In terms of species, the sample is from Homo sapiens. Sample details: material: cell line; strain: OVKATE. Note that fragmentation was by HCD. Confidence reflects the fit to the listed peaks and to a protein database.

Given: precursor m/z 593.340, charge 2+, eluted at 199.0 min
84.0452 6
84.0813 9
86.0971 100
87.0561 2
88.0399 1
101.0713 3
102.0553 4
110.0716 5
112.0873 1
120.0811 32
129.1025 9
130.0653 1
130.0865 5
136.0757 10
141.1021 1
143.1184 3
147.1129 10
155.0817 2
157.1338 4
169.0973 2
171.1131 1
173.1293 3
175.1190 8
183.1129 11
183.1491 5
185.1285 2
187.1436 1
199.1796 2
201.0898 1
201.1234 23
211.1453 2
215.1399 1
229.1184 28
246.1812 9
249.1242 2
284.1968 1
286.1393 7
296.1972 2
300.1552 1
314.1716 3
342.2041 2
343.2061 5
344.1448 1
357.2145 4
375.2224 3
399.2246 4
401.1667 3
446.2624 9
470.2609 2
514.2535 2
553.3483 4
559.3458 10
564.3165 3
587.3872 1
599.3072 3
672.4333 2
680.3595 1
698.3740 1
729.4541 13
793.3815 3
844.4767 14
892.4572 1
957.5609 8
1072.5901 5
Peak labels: 86.0971 Imm-L/I, 229.1184 b2, 201.1234 a2, 844.4767 y8, 729.4541 y7, 559.3458 y5, 147.1129 y1, 446.2624 y4, 129.1025 y1-H2O, 84.0813 Imm-K-NH3, 246.1812 y2, 957.5609 y9, 286.1393 LDG internal, 84.0452 Imm-E-H2O, 130.0865 y1-NH3, 1072.5901 y10, 102.0553 Imm-E, 157.1338 IA-CO internal, 399.2246 LDGI internal, 357.2145 y3-H2O, 375.2224 y3, 314.1716 IAE internal, 401.1667 N[Deamidated]LDG internal, 143.1184 GI-CO internal, 672.4333 y6, 185.1285 IA internal, 342.2041 b3, 514.2535 b5, 344.1448 N[Deamidated]LD internal, 284.1968 GII internal, 88.0399 Imm-D, 171.1131 GI internal, 300.1552 AEV internal
Best candidate: LN[Deamidated]LDGIIAEVK, 99%
Calculated monoisotopic mass: 1184.6653 Da
Explained intensity: 72%
Measured neutral mass: 1184.665 Da
Order not shown by the fragments: none